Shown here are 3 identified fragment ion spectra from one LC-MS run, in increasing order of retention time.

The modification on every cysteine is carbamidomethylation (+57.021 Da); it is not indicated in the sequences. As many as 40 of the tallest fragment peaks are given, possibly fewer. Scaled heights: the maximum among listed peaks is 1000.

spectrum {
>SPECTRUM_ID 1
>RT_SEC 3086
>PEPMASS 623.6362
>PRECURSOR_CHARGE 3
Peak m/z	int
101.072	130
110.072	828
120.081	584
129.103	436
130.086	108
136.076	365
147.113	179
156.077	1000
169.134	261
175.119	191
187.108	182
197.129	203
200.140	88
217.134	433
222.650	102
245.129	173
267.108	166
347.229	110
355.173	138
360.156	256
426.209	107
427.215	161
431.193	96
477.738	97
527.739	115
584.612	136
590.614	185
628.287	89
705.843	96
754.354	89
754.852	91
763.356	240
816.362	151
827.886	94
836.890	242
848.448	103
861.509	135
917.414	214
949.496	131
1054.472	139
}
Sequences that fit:
1) VPFDAATLHTSTAMAAQH 99%
Formula: C81H125N23O26S; Order not shown by the fragments: A5-L8, S11-T12, A13-M14, A16-Q17
Peak identities: 101.072 imm Q | 110.072 imm H | 120.081 imm F | 156.077 y1 | 169.134 a2 | 197.129 b2 | 217.134 internal PF-28 | 245.129 internal PF | 267.108 y2-17 | 355.173 y3 | 360.156 internal PFD | 426.209 y4 | 431.193 internal PFDA | 527.739 y10^2+ | 590.614 y17^3+ | 628.287 y6 | 705.843 y14^2+ | 754.354 y15-18^2+ | 754.852 y15-18^2+ isotope | 763.356 y15^2+ | 816.362 y8 | 827.886 y16-18^2+ | 836.890 y16^2+ | 917.414 y9 | 1054.472 y10

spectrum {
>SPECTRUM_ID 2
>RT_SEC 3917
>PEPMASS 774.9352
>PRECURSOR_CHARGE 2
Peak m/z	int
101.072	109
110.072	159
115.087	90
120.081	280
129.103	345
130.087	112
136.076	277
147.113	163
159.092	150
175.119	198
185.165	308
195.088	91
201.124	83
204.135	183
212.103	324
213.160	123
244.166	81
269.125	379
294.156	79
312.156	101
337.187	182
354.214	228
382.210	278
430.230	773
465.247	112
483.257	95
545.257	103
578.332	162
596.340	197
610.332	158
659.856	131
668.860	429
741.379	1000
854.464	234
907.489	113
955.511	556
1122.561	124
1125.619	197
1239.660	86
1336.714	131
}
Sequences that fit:
1) IVPNGITLPVDPEGK 99%
Formula: C70H117N17O22; Order not shown by the fragments: I1-V2, G5-I6, P9-V10, P12-E13
Peak identities: 129.103 y1-18 | 130.087 y1-17 | 147.113 y1 | 185.165 a2 | 204.135 y2 | 212.103 internal PN | 213.160 b2 | 269.125 internal PNG | 312.156 internal PVD | 382.210 internal PNGI | 430.230 y4 | 483.257 internal PNGIT | 545.257 y5 | 596.340 internal PNGITL | 659.856 y13-18^2+ | 668.860 y13^2+ | 741.379 y7 | 854.464 y8 | 955.511 y9 | 1125.619 y11 | 1239.660 y12 | 1336.714 y13

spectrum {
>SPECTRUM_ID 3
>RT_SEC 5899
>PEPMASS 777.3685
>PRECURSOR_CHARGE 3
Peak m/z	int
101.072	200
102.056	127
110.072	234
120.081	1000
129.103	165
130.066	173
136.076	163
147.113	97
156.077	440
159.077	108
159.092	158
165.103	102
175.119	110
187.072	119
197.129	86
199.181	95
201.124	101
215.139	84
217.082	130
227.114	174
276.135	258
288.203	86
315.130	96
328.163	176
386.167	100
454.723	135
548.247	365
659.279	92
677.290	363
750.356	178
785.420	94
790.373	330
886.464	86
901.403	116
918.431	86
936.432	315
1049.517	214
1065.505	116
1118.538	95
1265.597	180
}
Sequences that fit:
1) DAQAIHNWLSEFQLEGYTAH 99%
Formula: C105H148N28O33; Order not shown by the fragments: D1-A2, I5-N7, S10-E11, G16-Y17
Peak identities: 101.072 imm Q | 102.056 imm E | 110.072 imm H | 120.081 imm F | 136.076 imm Y | 156.077 y1 | 159.077 a2 | 159.092 imm W | 187.072 b2 | 201.124 internal LS | 217.082 internal SE | 227.114 y2 | 276.135 internal FQ | 315.130 b3 | 328.163 y3 | 386.167 b4 | 548.247 y5 | 659.279 y6-18 | 677.290 y6 | 750.356 b7 | 790.373 y7 | 901.403 y8-17 | 918.431 y8 | 936.432 b8 | 1049.517 b9 | 1065.505 y9 | 1118.538 b10-18 | 1265.597 b11

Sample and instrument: The sample comes from Homo sapiens. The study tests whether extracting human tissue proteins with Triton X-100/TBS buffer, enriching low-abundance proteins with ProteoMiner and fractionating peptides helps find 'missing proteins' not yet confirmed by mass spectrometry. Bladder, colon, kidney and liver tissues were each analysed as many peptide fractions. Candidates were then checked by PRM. Sample details: material: kidney tissue; method: LC-MS/MS, Q Exactive HF. The fragments were produced by HCD.